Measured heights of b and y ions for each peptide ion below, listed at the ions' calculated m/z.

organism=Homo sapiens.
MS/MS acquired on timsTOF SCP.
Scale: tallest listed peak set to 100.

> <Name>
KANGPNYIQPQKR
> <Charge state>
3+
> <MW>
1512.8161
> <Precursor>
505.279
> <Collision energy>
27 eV
582.30 = 100 "b_6"; 528.33 = 71 "y_4"
657.85 = 55 "y_11(2+)"; 606.31 = 44 "b_11(2+)"
769.47 = 36 "y_6"; 858.45 = 28 "b_8"
745.36 = 27 "b_7"; 986.51 = 27 "b_9"
656.38 = 24 "y_5"; 431.27 = 15 "y_3"
END

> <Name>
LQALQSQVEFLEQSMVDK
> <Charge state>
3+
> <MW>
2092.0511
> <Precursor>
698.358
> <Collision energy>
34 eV
426.27 = 100 "b_4"; 418.69 = 85 "y_7(2+)"
770.37 = 81 "y_13(2+)"; 475.24 = 80 "y_8(2+)"
548.77 = 80 "y_9(2+)"; 361.21 = 76 "y_3"
492.25 = 76 "y_4"; 707.34 = 69 "y_6"
242.15 = 66 "b_2"; 769.42 = 59 "b_7"
836.38 = 55 "y_7"; 641.36 = 54 "b_6"
997.53 = 52 "b_9"; 579.28 = 52 "y_5"
949.47 = 45 "y_8"; 554.33 = 37 "b_5"
868.49 = 37 "b_8"; 1096.53 = 36 "y_9"
313.19 = 32 "b_3"; 1225.58 = 27 "y_10"
262.14 = 21 "y_2"; 613.29 = 16 "y_10(2+)"
END

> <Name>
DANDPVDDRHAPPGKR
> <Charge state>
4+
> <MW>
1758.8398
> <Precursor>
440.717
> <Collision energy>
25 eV
574.80 = 100 "y_10(2+)"; 457.29 = 88 "y_4"
277.67 = 87 "y_5(2+)"; 624.33 = 71 "y_11(2+)"
229.15 = 61 "y_4(2+)"; 554.34 = 49 "y_5"
360.24 = 47 "y_3"; 672.86 = 45 "y_12(2+)"
762.44 = 42 "y_7"; 625.38 = 37 "y_6"
517.29 = 27 "y_9(2+)"
END

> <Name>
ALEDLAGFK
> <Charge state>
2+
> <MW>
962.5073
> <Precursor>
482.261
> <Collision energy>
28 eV
779.39 = 100 "y_7"; 650.35 = 78 "y_6"
351.20 = 74 "y_3"; 422.24 = 35 "y_4"
535.32 = 31 "y_5"; 892.48 = 25 "y_8"
429.20 = 24 "b_4"; 542.28 = 17 "b_5"
294.18 = 16 "y_2"; 613.32 = 14 "b_6"
670.34 = 12 "b_7"; 314.17 = 7 "b_3"
END

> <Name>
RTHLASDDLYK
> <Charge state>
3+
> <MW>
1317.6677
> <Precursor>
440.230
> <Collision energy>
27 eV
395.21 = 100 "b_3"; 391.20 = 66 "b_7(2+)"
531.27 = 58 "y_9(2+)"; 333.69 = 54 "b_6(2+)"
258.16 = 45 "b_2"; 290.17 = 44 "b_5(2+)"
448.71 = 44 "b_8(2+)"; 423.26 = 43 "y_3"
740.35 = 41 "y_6"; 327.16 = 40 "y_5(2+)"
310.18 = 39 "y_2"; 1009.51 = 33 "b_9"
811.38 = 32 "y_7"; 538.29 = 26 "y_4"
579.34 = 26 "b_5"; 896.42 = 16 "b_8"
653.31 = 13 "y_5"
END

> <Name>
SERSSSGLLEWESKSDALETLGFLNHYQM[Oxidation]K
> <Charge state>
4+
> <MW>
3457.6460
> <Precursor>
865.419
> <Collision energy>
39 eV
633.82 = 100 "y_10(2+)"; 577.28 = 96 "y_9(2+)"
418.69 = 93 "y_6(2+)"; 548.77 = 82 "y_8(2+)"
422.21 = 74 "y_3"; 1255.61 = 68 "b_23(2+)"
788.88 = 64 "b_14(2+)"; 724.84 = 59 "b_13(2+)"
346.15 = 59 "b_7(2+)"; 373.18 = 59 "b_3"
832.40 = 55 "b_15(2+)"; 1496.72 = 53 "y_12"
634.28 = 49 "b_6"; 836.37 = 43 "y_6"
684.34 = 40 "y_11(2+)"; 804.38 = 39 "b_8"
1046.51 = 39 "b_10"; 1153.55 = 38 "y_9"
917.47 = 36 "b_9"; 722.33 = 34 "y_5"
691.30 = 24 "b_7"; 547.25 = 22 "b_5"
1153.56 = 20 "b_21(2+)"; 805.41 = 9 "y_13(2+)"
END

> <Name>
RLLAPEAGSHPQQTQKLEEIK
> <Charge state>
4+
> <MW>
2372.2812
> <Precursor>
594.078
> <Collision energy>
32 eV
911.97 = 100 "y_16(2+)"; 448.25 = 92 "b_9(2+)"
444.26 = 91 "y_7(2+)"; 404.74 = 80 "b_8(2+)"
783.42 = 79 "y_13(2+)"; 389.24 = 64 "y_3"
383.28 = 62 "b_3"; 895.50 = 59 "b_9"
631.37 = 56 "y_5"; 671.37 = 54 "y_11(2+)"
680.41 = 52 "b_6"; 454.31 = 45 "b_4"
847.45 = 39 "y_15(2+)"; 759.46 = 26 "y_6"
518.28 = 22 "y_4"
END